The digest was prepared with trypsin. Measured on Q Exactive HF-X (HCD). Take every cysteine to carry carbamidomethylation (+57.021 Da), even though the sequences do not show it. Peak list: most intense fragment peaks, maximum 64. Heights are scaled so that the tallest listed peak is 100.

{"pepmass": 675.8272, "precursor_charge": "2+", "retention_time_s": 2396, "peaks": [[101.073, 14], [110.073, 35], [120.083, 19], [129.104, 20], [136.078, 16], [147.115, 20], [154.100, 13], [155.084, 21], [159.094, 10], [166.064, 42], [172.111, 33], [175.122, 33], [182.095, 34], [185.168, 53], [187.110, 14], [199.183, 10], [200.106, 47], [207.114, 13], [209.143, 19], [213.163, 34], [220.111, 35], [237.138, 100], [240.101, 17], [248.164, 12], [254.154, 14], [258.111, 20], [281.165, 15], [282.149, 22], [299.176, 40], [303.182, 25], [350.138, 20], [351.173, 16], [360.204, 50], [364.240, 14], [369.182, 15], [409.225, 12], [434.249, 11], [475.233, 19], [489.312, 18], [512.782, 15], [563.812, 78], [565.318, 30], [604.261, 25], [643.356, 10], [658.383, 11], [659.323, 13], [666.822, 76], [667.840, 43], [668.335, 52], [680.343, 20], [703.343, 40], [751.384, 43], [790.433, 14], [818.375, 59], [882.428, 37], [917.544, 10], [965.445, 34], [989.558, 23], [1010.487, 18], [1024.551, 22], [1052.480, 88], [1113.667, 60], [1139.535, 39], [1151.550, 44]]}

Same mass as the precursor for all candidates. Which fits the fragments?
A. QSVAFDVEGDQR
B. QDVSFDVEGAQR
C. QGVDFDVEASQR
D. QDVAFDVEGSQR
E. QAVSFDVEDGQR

Option E, QAVSFDVEDGQR. Number of matched b and y ions: 7 for A, 2 for B, 2 for C, 2 for D and 11 for E.

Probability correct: 99%
What each peak is: 1052.480: y9+ | 666.822: precursor-H2O++ | 818.375: y7+ | 360.204: y3+ | 200.106: b2+ | 1151.550: y10+ | 703.343: y6+ | 299.176: b3+ | 965.445: y8+ | 182.095: b2-H2O+ | 172.111: a2+ | 175.122: y1+ | 303.182: y2+ | 282.149: b3-NH3+ | 350.138: int(SFD) | 120.083: imm F | 475.233: y4+ | 281.165: b3-H2O+ | 369.182: b4-NH3+ | 101.073: a1+